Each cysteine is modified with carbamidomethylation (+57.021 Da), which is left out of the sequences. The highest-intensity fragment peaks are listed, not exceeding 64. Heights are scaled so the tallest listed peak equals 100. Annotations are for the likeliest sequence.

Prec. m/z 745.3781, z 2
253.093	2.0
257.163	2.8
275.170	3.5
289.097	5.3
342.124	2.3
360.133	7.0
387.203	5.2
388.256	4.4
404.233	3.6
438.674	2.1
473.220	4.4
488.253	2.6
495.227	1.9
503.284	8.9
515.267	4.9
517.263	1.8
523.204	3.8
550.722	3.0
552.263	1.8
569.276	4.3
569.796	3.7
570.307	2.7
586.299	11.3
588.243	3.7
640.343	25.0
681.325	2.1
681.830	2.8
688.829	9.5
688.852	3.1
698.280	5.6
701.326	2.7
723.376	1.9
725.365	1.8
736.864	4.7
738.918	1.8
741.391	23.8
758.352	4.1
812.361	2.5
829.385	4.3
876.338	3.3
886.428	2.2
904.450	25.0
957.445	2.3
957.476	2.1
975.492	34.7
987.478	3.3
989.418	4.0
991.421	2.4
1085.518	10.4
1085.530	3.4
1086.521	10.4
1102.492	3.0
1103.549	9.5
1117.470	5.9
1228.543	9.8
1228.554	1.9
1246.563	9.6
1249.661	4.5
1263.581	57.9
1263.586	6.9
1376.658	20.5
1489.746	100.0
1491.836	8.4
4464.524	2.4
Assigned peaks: 275.170: y2, 388.256: y3, 503.284: y4, 640.343: y5, 741.391: y6, 904.450: y7, 975.492: y8, 488.253: y8 2+, 1103.549: y9, 1263.581: y10, 1376.658: y11, 688.829: y11 2+, 387.203: b3, 515.267: b4, 586.299: b5, 987.478: b8, 1102.492: b9, 257.163: y2-H2O, 723.376: y6-H2O, 886.428: y7-H2O, 957.476: y8-H2O, 1085.530: y9-H2O, 1086.521: y9-NH3, 1246.563: y10-NH3, 569.276: b5-NH3, 736.864: precursor-NH3 2+, 1489.746: precursor, 253.093: internal HD, 289.097: internal CQ, 360.133: internal CQA, 473.220: internal LCQA
Best match: LLCQAYTHDLQK - very strong, 99%
Molecular formula: C65H104N18O20S
Theoretical neutral mass: 1488.7395 Da
Intensity explained: 77%
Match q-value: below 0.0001
Observed mass: 1488.742 Da
Residues the ladder does not order: Q11-K12

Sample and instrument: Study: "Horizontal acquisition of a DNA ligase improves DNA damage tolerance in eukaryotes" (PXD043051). Sample species: Adineta vaga. The sample: material: whole animal soluble protein extract. Protease: trypsin. The instrument used was timsTOF Pro.